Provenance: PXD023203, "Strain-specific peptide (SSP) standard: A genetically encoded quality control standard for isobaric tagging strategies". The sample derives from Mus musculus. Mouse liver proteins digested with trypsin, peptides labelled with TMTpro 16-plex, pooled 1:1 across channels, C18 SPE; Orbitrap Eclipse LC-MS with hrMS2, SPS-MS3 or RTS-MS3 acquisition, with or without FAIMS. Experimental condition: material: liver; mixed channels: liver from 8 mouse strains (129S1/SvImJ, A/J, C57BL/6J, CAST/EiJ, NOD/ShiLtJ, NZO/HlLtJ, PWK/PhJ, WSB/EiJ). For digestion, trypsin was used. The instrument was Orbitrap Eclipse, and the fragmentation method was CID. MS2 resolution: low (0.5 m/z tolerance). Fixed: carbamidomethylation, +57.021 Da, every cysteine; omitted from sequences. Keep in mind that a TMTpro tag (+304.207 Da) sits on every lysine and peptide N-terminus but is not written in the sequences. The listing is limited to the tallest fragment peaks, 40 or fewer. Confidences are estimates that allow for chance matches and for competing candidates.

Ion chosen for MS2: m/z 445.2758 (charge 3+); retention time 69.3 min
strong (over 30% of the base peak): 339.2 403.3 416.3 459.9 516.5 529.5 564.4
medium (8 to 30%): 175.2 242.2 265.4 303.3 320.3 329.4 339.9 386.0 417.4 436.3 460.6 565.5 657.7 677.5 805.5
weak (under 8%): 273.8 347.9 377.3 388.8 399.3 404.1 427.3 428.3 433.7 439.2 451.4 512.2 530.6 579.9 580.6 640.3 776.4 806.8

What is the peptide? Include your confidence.
  STALQLIQR: 0.99

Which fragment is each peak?
175.2	y1
303.3	y2
416.3	y3
529.5	y4
265.4	y4(2+)
329.4	y5(2+)
386.0	y6(2+)
564.4	b3
677.5	b4
339.2	b4(2+)
805.5	b5
403.3	b5(2+)
459.9	b6(2+)
516.5	b7(2+)
580.6	b8(2+)
399.3	y3-NH3
417.4	y3 M+1
530.6	y4 M+1
565.5	b3 M+1

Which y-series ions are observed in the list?
y1, y2, y3, y4, y5 and y6.

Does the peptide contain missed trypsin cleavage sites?
No, none.